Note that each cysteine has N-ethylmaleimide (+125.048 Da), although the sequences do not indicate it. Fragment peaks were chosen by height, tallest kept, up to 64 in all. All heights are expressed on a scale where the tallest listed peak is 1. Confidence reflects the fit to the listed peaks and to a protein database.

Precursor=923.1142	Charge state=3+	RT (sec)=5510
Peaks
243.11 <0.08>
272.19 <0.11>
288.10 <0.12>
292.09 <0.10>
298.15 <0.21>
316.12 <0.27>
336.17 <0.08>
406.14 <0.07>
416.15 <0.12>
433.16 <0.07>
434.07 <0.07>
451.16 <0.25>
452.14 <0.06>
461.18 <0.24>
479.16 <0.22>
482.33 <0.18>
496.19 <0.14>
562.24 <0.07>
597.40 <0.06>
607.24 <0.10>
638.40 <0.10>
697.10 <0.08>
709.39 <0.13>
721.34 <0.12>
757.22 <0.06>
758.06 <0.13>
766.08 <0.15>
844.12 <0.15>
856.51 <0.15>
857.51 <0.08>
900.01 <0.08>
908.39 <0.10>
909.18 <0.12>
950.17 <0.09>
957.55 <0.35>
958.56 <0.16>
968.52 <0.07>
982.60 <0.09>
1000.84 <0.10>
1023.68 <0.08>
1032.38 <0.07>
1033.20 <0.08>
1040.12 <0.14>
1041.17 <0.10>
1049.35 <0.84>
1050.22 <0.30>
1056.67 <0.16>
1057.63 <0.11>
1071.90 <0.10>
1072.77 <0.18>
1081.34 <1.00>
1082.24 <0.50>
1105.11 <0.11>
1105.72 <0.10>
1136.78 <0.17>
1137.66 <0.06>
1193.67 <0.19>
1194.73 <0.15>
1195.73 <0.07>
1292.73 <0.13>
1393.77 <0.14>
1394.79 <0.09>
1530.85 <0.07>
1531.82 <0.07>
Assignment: CSYQPTM[Oxidation]EGVHTVHVTFAGVPIPR (99%)
Modified residues: oxidation on M7; Formula: C123H187N33O36S2; Error: -1.8 ppm; Bonds covered: 17 of 23; Order not shown by the fragments: C1-S2, T6-M7, G9-V10, G19-V20, P21-I22, P23-R24
Annotated peaks: {"1081.34": "b8 or y20^2", "957.55": "y9", "316.12": "b2", "451.16": "a3", "461.18": "b3-H2O", "479.16": "b3", "298.15": "b2-H2O", "1193.67": "y11", "482.33": "y4", "958.56": "y9 isotope", "1056.67": "y10", "844.12": "y16^2", "1194.73": "y11 isotope", "766.08": "y14^2", "856.51": "y8", "1393.77": "y13", "709.39": "y7", "1292.73": "y12", "721.34": "y20^3", "288.10": "a2", "1057.63": "y10 isotope", "272.19": "y2", "638.40": "y6", "607.24": "b4", "908.39": "y17^2", "1394.79": "y13 isotope", "1023.68": "y19-H2O^2", "857.51": "y8 isotope", "1530.85": "y14", "1531.82": "y14 isotope", "1032.38": "y19^2", "597.40": "y11^2"}

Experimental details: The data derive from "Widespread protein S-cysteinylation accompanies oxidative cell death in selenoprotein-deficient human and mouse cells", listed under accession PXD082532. Species in the dataset: Homo sapiens and Mus musculus. In situ TCA precipitation, lysis with NEM thiol blocking, acetone re-precipitation, in-gel trypsin digestion; C18 nanoLC 130-min gradient, Orbitrap Fusion Lumos with FAIMS (-40/-55/-70 V), DDA with HCD and ion-trap MS2. Conditions of this sample: extract: in-gel tryptic digest. Proteolytic enzyme: trypsin. Mass spectrometer Orbitrap Fusion Lumos, fragmentation HCD. Fragment tolerance: 0.5 m/z.